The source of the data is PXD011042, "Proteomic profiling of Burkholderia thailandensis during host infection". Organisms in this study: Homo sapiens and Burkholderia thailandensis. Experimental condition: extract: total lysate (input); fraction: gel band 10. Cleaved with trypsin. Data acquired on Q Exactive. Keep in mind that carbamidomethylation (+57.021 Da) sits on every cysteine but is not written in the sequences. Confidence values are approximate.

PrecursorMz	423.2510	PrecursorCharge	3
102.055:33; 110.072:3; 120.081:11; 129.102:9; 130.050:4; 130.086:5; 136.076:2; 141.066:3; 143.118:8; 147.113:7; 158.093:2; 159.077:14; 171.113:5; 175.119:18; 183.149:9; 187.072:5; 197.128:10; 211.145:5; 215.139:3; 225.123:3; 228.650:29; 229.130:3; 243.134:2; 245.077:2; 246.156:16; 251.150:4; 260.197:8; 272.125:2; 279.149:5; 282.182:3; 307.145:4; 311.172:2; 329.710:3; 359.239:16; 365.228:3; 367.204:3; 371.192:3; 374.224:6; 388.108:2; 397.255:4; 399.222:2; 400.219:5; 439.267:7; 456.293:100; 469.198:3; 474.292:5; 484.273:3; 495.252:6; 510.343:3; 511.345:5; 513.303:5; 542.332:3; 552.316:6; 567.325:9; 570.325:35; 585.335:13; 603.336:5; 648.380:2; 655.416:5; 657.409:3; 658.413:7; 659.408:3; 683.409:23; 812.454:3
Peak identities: 102.055 E immonium, 143.118 int LG-28, 158.093 y1-17, 171.113 int LG, 175.119 y1, 183.149 int PL-28, 211.145 int PL, 215.139 int LE-28, 225.123 int LE-18, 228.650 y4^2+, 229.130 y2-17, 243.134 int LE, 246.156 y2, 272.125 int AEA, 282.182 int PLA, 311.172 b3-18, 359.239 y3, 371.192 int EALG, 400.219 b4, 439.267 y4-17, 456.293 y4, 513.303 b5, 542.332 a6, 552.316 b6-18, 567.325 y5-18, 570.325 b6, 585.335 y5, 655.416 a7, 683.409 b7, 812.454 b8
Peptide call: KAEALGLEPLAR (0.99)
Molecular formula: C56H98N16O17; Precursor mass error: +1.2 ppm; Matched intensity: 70%; Bond coverage: 8 of 11; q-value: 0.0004; Species: Burkholderia thailandensis; Measured neutral mass: 1266.731 Da